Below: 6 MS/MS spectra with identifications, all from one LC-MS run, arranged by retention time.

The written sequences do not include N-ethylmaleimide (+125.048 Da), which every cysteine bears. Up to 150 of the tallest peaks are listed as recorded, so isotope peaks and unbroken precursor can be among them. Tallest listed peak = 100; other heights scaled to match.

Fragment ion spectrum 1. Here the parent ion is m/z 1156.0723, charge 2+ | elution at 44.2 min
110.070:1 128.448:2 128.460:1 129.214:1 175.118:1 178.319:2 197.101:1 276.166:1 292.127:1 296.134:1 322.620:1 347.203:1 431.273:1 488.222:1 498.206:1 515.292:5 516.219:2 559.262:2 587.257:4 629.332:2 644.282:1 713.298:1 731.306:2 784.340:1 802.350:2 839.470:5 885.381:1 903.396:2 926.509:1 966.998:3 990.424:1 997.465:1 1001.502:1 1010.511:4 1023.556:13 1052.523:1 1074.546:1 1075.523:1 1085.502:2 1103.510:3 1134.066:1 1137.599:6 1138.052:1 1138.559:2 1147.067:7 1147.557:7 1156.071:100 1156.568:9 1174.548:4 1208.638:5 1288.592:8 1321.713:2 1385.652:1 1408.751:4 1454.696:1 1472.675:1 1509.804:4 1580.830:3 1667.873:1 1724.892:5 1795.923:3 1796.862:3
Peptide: YQSHAGSATSLANPSPLNPAATR (0.99)
Molecular formula: C98H155N31O34
Backbone bonds with an ion: 20 of 22
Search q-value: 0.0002
Ions assigned:
110.07	Imm-H
175.12	y1
276.17	y2
292.13	b2
296.13	int. SHA
347.20	y3
488.22	a4
498.21	b4-H2O
515.29	y5
516.22	b4
559.26	a5
587.26	b5
629.33	y6
644.28	b6
713.30	b7-H2O
731.31	b7
784.34	b8-H2O
802.35	b8
839.47	y8
885.38	b9-H2O
903.40	b9
926.51	y9
967.00	y20++
990.42	b10
1001.50	y21-H2O++
1010.51	y21++
1023.56	y10
1074.55	y22++
1085.50	b11-H2O
1103.51	b11
1137.60	y11
1147.07	parent-H2O++
1156.07	parent++
1156.57	parent++ iso1
1174.55	b12
1208.64	y12
1288.59	b13
1321.71	y13
1385.65	b14
1408.75	y14
1472.68	b15
1509.80	y15
1580.83	y16
1667.87	y17
1724.89	y18
1795.92	y19
1796.86	b18

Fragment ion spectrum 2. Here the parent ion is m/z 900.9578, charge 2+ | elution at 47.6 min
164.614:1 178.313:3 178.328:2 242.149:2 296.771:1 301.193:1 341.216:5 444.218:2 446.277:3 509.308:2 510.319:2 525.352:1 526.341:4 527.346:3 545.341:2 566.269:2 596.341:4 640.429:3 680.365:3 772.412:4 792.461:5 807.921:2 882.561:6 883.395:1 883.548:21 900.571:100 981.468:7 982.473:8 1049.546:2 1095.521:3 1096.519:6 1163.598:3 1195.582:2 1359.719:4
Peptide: ADAPSPVNAADPVPASPPK (0.90)
Molecular formula: C79H125N21O27
Backbone bonds with an ion: 8 of 18
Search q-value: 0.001
Ions assigned:
341.22	y3
596.34	y6
680.37	y14++
772.41	y16++
792.46	y8
807.92	y17++
1049.55	y11
1163.60	y12
1359.72	y14

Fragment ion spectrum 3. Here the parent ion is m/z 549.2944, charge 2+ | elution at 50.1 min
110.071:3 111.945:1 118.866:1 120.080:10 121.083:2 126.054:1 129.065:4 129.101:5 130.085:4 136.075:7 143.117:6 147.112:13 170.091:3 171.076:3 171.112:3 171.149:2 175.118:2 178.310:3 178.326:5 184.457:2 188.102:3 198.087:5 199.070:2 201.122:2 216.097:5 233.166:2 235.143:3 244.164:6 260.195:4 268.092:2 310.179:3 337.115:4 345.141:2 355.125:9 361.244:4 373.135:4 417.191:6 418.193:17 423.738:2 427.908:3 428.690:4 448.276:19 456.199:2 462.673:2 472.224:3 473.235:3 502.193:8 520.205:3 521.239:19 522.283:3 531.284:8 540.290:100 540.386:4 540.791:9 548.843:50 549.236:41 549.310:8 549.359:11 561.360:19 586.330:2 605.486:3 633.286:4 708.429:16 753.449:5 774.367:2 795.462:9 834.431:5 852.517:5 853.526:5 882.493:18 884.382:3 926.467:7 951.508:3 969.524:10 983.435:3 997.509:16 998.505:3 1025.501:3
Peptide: QSSSFLSTIK (0.99)
Molecular formula: C48H80N12O17
Backbone bonds with an ion: 9 of 9
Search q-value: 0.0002
Ions assigned:
120.08	Imm-F
121.08	Imm-F iso1
129.10	y1-H2O
130.09	y1-NH3
147.11	y1
188.10	a2
198.09	b2-H2O
199.07	b2-NH3
201.12	int. LS
216.10	b2
260.20	y2
361.24	y3
373.14	b4-NH3
448.28	y4
520.21	b5-NH3
540.29	parent-H2O++
540.79	parent-H2O++ iso1
561.36	y5
633.29	b6-NH3
708.43	y6
795.46	y7
882.49	y8
951.51	y9-H2O
969.52	y9

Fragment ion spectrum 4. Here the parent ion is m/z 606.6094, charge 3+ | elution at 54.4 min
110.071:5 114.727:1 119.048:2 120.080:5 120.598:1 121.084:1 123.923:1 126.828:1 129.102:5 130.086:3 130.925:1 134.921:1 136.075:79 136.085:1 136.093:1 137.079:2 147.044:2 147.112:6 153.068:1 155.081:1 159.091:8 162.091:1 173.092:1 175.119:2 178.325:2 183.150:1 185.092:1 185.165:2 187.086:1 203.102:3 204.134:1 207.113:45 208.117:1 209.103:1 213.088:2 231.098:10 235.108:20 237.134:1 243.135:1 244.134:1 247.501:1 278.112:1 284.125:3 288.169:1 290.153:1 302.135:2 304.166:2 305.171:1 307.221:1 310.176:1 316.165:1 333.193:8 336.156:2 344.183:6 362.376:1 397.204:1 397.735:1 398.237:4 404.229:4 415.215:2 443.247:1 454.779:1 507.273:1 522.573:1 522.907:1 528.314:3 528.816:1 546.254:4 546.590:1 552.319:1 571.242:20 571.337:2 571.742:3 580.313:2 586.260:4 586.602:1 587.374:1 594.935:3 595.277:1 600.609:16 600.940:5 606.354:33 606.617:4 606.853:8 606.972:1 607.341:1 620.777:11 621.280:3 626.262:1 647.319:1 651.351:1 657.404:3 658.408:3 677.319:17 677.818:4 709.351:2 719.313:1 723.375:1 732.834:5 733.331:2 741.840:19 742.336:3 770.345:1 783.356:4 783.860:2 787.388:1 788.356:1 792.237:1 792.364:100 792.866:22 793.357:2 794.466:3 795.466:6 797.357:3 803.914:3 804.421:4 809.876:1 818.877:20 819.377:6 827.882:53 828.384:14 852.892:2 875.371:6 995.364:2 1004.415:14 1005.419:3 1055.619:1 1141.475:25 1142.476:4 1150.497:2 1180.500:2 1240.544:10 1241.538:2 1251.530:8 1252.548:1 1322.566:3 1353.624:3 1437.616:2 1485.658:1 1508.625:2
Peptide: YATEIVHECNEAWK (0.99)
Molecular formula: C81H116N20O26S
Backbone bonds with an ion: 12 of 13
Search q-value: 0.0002
Ions assigned:
110.07	Imm-H
129.10	y1-H2O
130.09	y1-NH3
136.08	Imm-Y
137.08	Imm-Y iso1
147.11	y1
155.08	int. AT-H2O
159.09	Imm-W
173.09	int. AT
203.10	int. TE-CO
207.11	a2
208.12	a2 iso1
213.09	int. TE-H2O
231.10	int. TE
235.11	b2
237.13	int. VH
243.14	int. EI
284.13	int. ATE-H2O
302.14	int. ATE
316.17	y2-NH3
333.19	y2
336.16	b3
344.18	int. TEI
404.23	y3
571.24	y8++
571.74	y8++ iso1
586.26	b9++
600.61	parent-H2O+++
600.94	parent-H2O+++ iso1
620.78	y9++
621.28	y9++ iso1
647.32	y5
677.32	y10++
677.82	y10++ iso1
732.83	y11-H2O++
733.33	y11-H2O++ iso1
741.84	y11++
742.34	y11++ iso1
783.36	y12-H2O++
783.86	y12-H2O++ iso1
792.36	y12++
792.87	y12++ iso1
818.88	y13-H2O++
819.38	y13-H2O++ iso1
827.88	y13++
828.38	y13++ iso1
875.37	y6
1004.42	y7
1005.42	y7 iso1
1141.48	y8
1142.48	y8 iso1
1240.54	y9
1241.54	y9 iso1
1353.62	y10

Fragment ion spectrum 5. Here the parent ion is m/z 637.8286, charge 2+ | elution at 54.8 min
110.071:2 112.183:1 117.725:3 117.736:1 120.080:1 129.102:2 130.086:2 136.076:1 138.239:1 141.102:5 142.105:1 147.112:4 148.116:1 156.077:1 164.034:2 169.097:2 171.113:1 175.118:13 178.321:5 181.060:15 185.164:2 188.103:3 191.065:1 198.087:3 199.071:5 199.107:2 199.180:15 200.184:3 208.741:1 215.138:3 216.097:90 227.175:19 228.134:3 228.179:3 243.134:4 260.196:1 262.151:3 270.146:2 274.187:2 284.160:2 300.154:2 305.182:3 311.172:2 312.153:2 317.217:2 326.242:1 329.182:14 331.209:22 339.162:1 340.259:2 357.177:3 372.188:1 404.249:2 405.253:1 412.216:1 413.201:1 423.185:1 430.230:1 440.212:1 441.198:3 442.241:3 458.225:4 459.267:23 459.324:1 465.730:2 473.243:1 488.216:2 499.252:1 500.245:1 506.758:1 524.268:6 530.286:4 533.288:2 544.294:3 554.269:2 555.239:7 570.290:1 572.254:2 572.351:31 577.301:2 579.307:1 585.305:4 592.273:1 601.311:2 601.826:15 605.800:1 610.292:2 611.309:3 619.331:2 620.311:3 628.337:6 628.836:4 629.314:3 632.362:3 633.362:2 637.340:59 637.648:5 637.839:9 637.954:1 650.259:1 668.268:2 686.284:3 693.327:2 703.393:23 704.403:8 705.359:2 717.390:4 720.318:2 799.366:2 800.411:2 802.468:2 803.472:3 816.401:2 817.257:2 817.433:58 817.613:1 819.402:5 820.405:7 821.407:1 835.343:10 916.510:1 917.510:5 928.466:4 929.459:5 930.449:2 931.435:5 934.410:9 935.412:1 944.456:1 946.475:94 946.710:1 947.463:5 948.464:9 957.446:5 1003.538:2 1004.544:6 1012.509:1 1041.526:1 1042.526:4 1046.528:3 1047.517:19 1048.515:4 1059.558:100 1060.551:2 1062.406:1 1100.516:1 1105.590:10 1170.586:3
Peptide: SQIENMIQGVR (0.99)
Molecular formula: C52H91N17O18S
Backbone bonds with an ion: 9 of 10
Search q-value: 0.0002
Ions assigned:
175.12	y1
188.10	a2
198.09	b2-H2O
199.07	b2-NH3
215.14	int. IE-CO
216.10	b2
243.13	int. IE
274.19	y2
311.17	b3-H2O
312.15	b3-NH3
329.18	b3
331.21	y3
430.23	a4
440.21	b4-H2O
441.20	b4-NH3
442.24	y4-NH3
458.23	b4
459.27	y4
488.22	int. IENM
530.29	y9++
555.24	b5-NH3
572.35	y5
585.31	y10-H2O++
629.31	parent-NH3++
686.28	b6-NH3
703.39	y6
704.40	y6 iso1
799.37	b7-NH3
800.41	y7-NH3
817.43	y7
928.47	y8-H2O
929.46	y8-NH3
944.46	b8
946.48	y8
1042.53	y9-NH3
1059.56	y9
1170.59	y10-NH3
Probably mixed in: APTSNVAVEVGTK [z=2] - y1 147.11, b2 169.10, b3 270.15, y3 305.18, b4 357.18, y4 404.25, b6 570.29, y6 632.36, y8 802.47, y9 916.51, y10 1003.54

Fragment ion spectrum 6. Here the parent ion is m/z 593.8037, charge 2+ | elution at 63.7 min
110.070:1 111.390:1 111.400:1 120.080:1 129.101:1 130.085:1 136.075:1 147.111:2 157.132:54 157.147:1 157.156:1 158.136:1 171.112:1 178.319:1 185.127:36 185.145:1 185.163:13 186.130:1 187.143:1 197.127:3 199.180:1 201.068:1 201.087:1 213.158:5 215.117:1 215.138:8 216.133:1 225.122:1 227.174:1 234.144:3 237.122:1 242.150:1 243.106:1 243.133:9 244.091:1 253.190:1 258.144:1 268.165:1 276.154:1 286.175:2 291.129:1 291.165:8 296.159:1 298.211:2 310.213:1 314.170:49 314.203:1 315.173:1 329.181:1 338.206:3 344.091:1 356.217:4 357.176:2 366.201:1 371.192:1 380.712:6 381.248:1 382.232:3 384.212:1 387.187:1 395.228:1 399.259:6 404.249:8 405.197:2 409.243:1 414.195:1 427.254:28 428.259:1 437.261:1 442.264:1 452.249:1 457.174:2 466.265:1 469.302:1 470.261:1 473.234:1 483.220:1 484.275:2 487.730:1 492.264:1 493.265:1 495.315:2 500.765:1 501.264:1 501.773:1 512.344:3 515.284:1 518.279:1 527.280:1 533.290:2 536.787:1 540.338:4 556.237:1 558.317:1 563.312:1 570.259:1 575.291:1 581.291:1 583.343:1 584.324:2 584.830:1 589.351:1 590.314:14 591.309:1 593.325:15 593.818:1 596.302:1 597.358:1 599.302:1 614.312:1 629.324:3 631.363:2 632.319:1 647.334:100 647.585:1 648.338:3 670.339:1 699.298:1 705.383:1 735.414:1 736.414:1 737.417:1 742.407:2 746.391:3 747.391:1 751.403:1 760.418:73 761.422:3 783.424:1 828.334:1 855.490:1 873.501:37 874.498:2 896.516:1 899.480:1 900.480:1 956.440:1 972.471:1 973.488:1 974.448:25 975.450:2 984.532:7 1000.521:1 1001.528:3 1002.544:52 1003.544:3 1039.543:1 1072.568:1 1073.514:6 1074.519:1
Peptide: IVCDLIEEK (0.90)
Molecular formula: C52H87N11O18S
Backbone bonds with an ion: 8 of 8
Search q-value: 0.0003
Ions assigned:
129.10	y1-H2O
130.09	y1-NH3
147.11	y1
185.16	a2
213.16	b2
258.14	y2-H2O
276.15	y2
387.19	y3-H2O
405.20	y3
487.73	y7++
518.28	y4
556.24	b4
631.36	y5
746.39	y6
747.39	y6 iso1
956.44	y7-H2O
974.45	y7
975.45	y7 iso1
1073.51	y8
1074.52	y8 iso1
Probably mixed in: AIEILGGELGSK [z=2] - b2 185.13, y2 234.14, y3 291.17, b3 314.17, y4 404.25, b4 427.25, y5 533.29, b5 540.34, y6 590.31, b6 597.36, y7 647.33, y8 760.42, b8 783.42, y9 873.50, y10 1002.54

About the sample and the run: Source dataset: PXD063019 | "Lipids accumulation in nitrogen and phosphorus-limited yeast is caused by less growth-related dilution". The study's record names Yarrowia lipolytica and Rhodotorula toruloides. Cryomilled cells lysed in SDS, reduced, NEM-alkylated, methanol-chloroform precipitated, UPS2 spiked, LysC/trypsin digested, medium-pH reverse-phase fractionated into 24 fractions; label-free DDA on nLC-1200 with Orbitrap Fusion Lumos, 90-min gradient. Conditions of this sample: strain: IFO0880; material: cells; method: label-free data-dependent acquisition, Orbitrap Fusion Lumos. Proteins were proteolysed with trypsin. The fragmentation method was HCD.